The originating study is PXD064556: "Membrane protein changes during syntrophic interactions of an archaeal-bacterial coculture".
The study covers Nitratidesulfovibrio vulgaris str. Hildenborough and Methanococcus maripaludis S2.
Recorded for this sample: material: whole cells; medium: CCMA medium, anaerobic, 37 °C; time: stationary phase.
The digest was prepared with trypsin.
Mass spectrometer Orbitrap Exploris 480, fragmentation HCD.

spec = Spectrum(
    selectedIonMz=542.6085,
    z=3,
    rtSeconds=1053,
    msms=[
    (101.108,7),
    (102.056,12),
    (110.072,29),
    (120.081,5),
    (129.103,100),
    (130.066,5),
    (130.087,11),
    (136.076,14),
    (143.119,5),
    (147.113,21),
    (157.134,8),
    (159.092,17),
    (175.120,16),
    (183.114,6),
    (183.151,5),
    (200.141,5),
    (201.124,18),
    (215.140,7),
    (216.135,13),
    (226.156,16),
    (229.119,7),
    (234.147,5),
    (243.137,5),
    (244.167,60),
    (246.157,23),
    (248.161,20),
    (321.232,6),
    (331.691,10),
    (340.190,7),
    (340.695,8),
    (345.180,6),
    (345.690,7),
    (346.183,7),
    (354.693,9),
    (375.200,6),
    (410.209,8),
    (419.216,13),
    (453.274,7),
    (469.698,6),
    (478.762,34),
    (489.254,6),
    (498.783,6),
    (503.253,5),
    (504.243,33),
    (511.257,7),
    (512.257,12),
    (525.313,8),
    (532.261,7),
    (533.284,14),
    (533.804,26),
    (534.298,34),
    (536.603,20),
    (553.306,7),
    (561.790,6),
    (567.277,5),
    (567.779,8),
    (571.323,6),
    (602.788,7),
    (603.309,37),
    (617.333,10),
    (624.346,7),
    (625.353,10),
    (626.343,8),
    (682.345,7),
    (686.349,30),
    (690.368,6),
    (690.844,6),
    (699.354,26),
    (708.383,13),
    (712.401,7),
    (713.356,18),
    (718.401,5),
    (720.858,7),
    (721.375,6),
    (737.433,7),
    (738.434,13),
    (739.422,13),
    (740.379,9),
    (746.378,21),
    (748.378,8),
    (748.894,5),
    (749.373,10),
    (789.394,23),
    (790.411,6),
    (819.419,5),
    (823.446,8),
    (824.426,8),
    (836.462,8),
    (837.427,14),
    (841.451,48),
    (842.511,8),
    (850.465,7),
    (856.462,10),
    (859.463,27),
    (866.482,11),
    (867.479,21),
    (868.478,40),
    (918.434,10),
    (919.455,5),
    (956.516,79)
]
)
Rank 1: EVSRVHEWVEEAR
Confidence: 99%
Formula: C70H108N22O23
Theoretical neutral mass: 1624.7958 Da
Precursor mass error: +4.9 ppm
Bonds covered: 10 of 12
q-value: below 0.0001
Protein match: Aldehyde dehydrogenase (NADP) family protein (DVU_3294, Q725Y0)
Protein's organism: Nitratidesulfovibrio vulgaris
Ion assignments:
y1: 175.120
y2: 246.157
y3: 375.200
y4: 504.243
y5: 603.309
y6: 789.394
y7: 918.434
y11^2+: 699.354
y12^2+: 748.894
b2: 229.119
b5: 571.323
b6: 708.383
b6^2+: 354.693
b7: 837.427
b7^2+: 419.216
b8^2+: 512.257
b9^2+: 561.790
b11^2+: 690.844
y12-17^2+: 740.379
b5-18: 553.306
b6-18: 690.368
b6-18^2+: 345.690
b6-17^2+: 346.183
b7-18: 819.419
b7-18^2+: 410.209
b8-18^2+: 503.253
a1: 102.056
a2: 201.124
p-18^3+: 536.603
imm(H): 110.072
imm(W): 159.092
Probably mixed in: KPLELMEPK (2+), giving y1 147.113, b2 226.156, y2 244.167, y5 617.333, y6 746.378, b7 841.451, y7 859.463, y8 956.516